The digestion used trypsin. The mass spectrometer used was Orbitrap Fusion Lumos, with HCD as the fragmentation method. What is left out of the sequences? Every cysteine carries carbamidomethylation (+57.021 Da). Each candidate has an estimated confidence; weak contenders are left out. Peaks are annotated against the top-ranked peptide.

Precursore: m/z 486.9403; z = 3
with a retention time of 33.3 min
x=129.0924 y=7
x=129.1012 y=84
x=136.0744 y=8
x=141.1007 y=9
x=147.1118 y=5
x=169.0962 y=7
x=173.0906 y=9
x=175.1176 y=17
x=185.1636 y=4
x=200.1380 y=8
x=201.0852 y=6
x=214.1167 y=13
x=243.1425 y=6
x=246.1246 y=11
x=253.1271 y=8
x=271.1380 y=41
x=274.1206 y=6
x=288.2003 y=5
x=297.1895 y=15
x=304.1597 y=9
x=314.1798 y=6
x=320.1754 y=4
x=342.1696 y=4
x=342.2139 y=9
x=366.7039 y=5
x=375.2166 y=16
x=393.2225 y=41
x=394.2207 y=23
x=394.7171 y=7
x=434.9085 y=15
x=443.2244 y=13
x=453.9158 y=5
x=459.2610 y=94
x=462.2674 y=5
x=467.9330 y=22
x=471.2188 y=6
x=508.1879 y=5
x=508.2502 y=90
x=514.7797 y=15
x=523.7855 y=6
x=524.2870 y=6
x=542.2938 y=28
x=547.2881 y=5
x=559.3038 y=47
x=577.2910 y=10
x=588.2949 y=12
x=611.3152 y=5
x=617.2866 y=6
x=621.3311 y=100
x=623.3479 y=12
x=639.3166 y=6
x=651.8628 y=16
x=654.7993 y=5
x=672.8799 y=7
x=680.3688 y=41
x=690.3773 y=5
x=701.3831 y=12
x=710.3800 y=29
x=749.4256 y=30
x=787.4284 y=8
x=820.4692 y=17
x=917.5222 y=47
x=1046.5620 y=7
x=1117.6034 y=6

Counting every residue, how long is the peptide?
Peptide length = 12 residues.

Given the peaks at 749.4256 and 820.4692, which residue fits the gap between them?
The gap amounts to 71.0436; the matching residue is alanine (A) at residue mass 71.0371.

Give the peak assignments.
175.12 = y1 +R, 393.22 = y3 +AF, 508.25 = y4 +D, 621.33 = y5 +I, 749.43 = y6 +K, 375.22 = y6++, 820.47 = y7 +A, 917.52 = y8 +P, 459.26 = y8++, 1046.56 = y9 +E, 523.79 = y9++, 1117.60 = y10 +A, 559.30 = y10++, 680.37 = y11++ +K[GG], 453.92 = y11+++, 342.21 = b2 +VK[GG], 542.29 = b4 +AE, 320.18 = b5++ +P, 710.38 = b6 +A, 366.70 = y6-NH3++, 514.78 = y9-H2O++, 524.29 = b4-H2O, 141.10 = int(PA-CO), 169.10 = int(PA), 173.09 = int(AE-CO), 200.14 = int(AK), 201.09 = int(AE), 297.19 = int(PAK), 314.18 = int(K[GG]A), 443.22 = int(K[GG]AE)

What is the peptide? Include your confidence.
VK[GG]AEPAKIDAFR (prob. 99%)